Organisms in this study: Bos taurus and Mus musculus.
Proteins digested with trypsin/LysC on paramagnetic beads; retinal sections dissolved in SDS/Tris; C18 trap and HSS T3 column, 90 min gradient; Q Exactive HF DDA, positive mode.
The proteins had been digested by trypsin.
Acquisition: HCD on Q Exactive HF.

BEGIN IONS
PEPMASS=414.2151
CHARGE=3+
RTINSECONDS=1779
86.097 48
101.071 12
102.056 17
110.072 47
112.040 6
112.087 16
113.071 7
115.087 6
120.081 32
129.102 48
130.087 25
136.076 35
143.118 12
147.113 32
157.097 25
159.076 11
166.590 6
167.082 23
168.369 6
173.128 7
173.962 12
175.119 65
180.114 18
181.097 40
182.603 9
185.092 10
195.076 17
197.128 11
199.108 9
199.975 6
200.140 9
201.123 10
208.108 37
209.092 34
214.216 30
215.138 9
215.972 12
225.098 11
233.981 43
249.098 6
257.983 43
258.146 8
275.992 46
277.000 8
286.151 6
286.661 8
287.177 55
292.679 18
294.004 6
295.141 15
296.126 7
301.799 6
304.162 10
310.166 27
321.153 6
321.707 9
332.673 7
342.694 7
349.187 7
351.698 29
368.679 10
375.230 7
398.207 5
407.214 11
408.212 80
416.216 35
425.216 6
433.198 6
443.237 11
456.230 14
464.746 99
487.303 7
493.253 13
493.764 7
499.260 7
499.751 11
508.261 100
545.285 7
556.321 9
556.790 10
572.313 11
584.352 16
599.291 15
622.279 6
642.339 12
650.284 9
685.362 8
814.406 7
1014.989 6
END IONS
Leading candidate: QPSPEELRER - 65%; or QPSPEEIRER - 30%
Precursor neutral mass: 1239.623 Da
Fragment assignments for the leading candidate: 86.10 imm L/I, 101.07 a1, 102.06 imm E, 112.09 imm R-17, 157.10 internal PS-28, 167.08 internal PS-18, 175.12 y1, 185.09 internal PS, 208.11 b2-18, 209.09 b2-17, 286.15 y2-18, 287.18 y4(2+), 295.14 b3-18, 296.13 b3-17, 304.16 y2, 310.17 y7(3+), 342.69 y5-18(2+), 351.70 y5(2+), 407.21 y6-18(2+), 408.21 precursor-18(3+), 416.22 y6(2+), 443.24 y3-17, 456.23 y7-17(2+), 464.75 y7(2+), 499.26 y8-18(2+), 499.75 y8-17(2+), 508.26 y8(2+), 556.32 y4-17, 556.79 y9(2+), 650.28 b6-18, 685.36 y5-17, 814.41 y6-17